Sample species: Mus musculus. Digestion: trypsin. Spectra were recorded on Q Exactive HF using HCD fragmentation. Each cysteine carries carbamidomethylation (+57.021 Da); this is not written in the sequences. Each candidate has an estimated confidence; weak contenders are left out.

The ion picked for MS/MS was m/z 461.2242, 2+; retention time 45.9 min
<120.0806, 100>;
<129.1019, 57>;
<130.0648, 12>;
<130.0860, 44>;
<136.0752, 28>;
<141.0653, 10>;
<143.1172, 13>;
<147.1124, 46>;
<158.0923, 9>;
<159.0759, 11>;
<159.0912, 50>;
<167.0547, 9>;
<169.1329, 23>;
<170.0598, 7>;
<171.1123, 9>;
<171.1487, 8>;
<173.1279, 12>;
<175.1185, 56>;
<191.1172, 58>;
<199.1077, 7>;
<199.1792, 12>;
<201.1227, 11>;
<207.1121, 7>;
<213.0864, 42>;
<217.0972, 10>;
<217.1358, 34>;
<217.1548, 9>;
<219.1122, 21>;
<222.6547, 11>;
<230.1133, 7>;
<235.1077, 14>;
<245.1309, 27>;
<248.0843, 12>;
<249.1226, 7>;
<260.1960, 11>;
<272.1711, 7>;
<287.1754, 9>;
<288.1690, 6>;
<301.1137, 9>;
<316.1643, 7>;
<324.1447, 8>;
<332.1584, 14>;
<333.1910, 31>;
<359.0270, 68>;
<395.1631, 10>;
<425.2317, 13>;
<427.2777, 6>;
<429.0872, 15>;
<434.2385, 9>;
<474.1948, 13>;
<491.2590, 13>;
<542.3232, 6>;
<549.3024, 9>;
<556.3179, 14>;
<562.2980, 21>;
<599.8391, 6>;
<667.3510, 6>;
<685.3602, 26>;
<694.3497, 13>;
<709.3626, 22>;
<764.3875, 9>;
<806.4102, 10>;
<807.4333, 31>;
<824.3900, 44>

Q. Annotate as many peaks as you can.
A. 120.0806 imm F, 129.1019 y1-H2O, 130.0860 y1-NH3, 147.1124 y1, 159.0912 imm W, 213.0864 b2, 230.1133 internal-AGT, 316.1643 y2-NH3, 332.1584 a3, 333.1910 y2, 434.2385 y3, 491.2590 y4, 562.2980 y5, 709.3626 y6, 824.3900 y7

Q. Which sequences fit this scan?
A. PN(+0.98)FAGTWK (prob. 99%)